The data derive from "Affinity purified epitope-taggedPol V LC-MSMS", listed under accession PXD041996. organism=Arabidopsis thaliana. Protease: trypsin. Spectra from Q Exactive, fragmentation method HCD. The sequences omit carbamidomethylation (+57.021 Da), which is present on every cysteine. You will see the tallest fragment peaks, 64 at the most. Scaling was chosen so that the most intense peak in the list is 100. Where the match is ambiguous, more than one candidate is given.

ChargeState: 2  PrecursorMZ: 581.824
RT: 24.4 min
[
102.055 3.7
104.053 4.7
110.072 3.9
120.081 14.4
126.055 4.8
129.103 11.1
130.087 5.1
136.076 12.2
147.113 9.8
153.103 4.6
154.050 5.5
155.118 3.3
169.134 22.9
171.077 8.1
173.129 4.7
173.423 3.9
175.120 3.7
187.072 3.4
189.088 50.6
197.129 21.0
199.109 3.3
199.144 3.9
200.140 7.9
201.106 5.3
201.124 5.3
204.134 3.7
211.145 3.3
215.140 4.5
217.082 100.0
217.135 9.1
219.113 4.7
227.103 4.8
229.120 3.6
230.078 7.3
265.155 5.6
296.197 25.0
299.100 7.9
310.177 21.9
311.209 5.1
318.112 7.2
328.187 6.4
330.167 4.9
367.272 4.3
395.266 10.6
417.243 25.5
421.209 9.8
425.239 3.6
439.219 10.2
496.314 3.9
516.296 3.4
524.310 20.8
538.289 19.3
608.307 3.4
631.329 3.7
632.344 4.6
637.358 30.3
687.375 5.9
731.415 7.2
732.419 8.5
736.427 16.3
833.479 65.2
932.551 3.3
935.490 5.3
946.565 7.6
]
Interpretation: SELPVVVEYK [very high, 99%]
Modifications: none
Formula: C54H87N11O17
Theoretical neutral mass: 1161.6281 Da
Explained intensity: 73%
Bonds covered: 8 of 9
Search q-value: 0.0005
Termini: one end was not made by the enzyme
Annotated peaks: imm(E) 102.055; y1-H2O 129.103; y1-NH3 130.087; imm(Y) 136.076; y1 147.113; int(PV-CO) 169.134; a2 189.088; int(PV) 197.129; int(VV) 199.144; int(VE-CO) 201.124; int(LP) 211.145; b2 217.082; int(VE) 229.120; int(PVV) 296.197; y2 310.177; int(VVE) 328.187; b3 330.167; int(PVVV) 395.266; y7++ 417.243; y3-H2O 421.209; y3 439.219; int(PVVVE) 524.310; y4 538.289; y5 637.358; int(PVVVEY) 687.375; y6 736.427; y7 833.479; y8 946.565